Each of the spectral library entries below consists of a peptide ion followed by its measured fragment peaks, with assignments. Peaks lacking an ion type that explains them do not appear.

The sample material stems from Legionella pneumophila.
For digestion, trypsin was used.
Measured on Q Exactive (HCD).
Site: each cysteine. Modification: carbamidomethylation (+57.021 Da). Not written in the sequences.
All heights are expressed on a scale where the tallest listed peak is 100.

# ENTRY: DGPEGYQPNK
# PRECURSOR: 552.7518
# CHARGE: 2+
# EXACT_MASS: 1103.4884
101.071 / 13 immonium Q; 102.055 / 6 immonium E; 129.102 / 76 y1-H2O; 130.086 / 11 y1-NH3; 136.076 / 42 immonium Y;
145.061 / 10 a2; 147.113 / 26 y1; 173.056 / 6 b2; 244.129 / 6 y2-NH3; 252.098 / 12 b3-H2O;
261.156 / 11 y2; 270.108 / 10 b3; 284.124 / 14 GPE internal; 340.198 / 7 y3-H2O; 341.182 / 14 y3-NH3;
358.208 / 100 y3; 381.140 / 6 b4-H2O; 438.162 / 6 b5-H2O; 457.722 / 8 y8-H2O++; 466.727 / 37 y8++;
468.256 / 6 y4-H2O; 469.240 / 12 y4-NH3; 575.245 / 8 PEGYQ internal; 649.330 / 11 y5; 706.352 / 66 y6;
817.384 / 13 y7-H2O; 835.394 / 27 y7; 932.444 / 6 y8
END
Reliability: very high, 99%

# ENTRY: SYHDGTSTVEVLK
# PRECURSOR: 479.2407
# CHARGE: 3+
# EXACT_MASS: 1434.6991
102.055 / 12 immonium E; 110.072 / 43 immonium H; 129.102 / 47 y1-H2O; 130.086 / 33 y1-NH3; 136.076 / 28 immonium Y;
147.113 / 63 y1; 161.092 / 10 TS-CO internal; 171.076 / 9 TS-H2O internal; 173.128 / 32 TV-CO internal; 189.087 / 7 TS internal;
201.123 / 26 TV internal; 223.108 / 42 a2; 229.118 / 39 VE internal; 242.186 / 8 y2-H2O; 253.093 / 18 HD internal;
260.197 / 52 y2; 301.129 / 10 YH internal; 322.126 / 8 b6-H2O++; 328.187 / 19 VEV internal; 330.166 / 10 TVE internal;
359.265 / 34 y3; 370.151 / 8 b3-H2O; 388.161 / 17 b3; 470.297 / 24 y4-H2O; 488.308 / 100 y4;
503.188 / 17 b4; 560.209 / 16 b5; 587.376 / 77 y5; 643.247 / 24 b6-H2O; 661.258 / 24 b6;
688.424 / 35 y6; 730.279 / 18 b7-H2O; 748.289 / 8 b7; 775.455 / 17 y7; 831.327 / 19 b8-H2O;
849.339 / 7 b8
END
Reliability: very high, 99%

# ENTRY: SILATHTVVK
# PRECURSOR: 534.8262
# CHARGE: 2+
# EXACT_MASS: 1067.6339
110.072 / 9 immonium H; 129.103 / 16 y1-H2O; 130.087 / 9 y1-NH3; 147.113 / 17 y1; 157.134 / 4 LA-CO internal;
173.129 / 100 a2; 185.129 / 4 LA internal; 199.181 / 20 IL-CO internal; 201.124 / 46 b2; 227.176 / 5 IL internal;
239.114 / 2 TH internal; 246.182 / 5 y2; 314.208 / 10 b3; 342.706 / 3 y6++; 378.225 / 4 y7++;
425.761 / 5 y8-H2O++; 434.767 / 16 y8++; 439.231 / 2 THTV internal; 446.298 / 6 y4; 583.357 / 8 y5;
605.342 / 6 b6-H2O; 623.352 / 8 b6; 684.405 / 16 y6; 724.402 / 2 b7; 737.432 / 3 y7-H2O;
755.443 / 32 y7; 823.469 / 2 b8; 850.517 / 5 y8-H2O; 868.527 / 43 y8
END
Reliability: very high, 99%

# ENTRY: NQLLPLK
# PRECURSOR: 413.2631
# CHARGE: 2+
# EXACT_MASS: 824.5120
129.102 / 25 y1-H2O; 130.086 / 15 y1-NH3; 147.113 / 37 y1; 183.149 / 11 LP-CO internal; 199.180 / 3 LL-CO internal;
211.144 / 14 LP internal; 226.082 / 19 b2-NH3; 227.175 / 3 LL internal; 242.186 / 3 y2-H2O; 243.109 / 29 b2;
260.197 / 10 y2; 324.228 / 6 LLP internal; 339.166 / 5 b3-NH3; 339.239 / 4 y3-H2O; 356.193 / 12 b3;
357.249 / 100 y3; 470.334 / 40 y4; 548.319 / 20 b5-H2O; 583.418 / 24 y5; 661.404 / 6 b6-H2O;
694.450 / 6 y6-NH3
END
Reliability: very high, 99%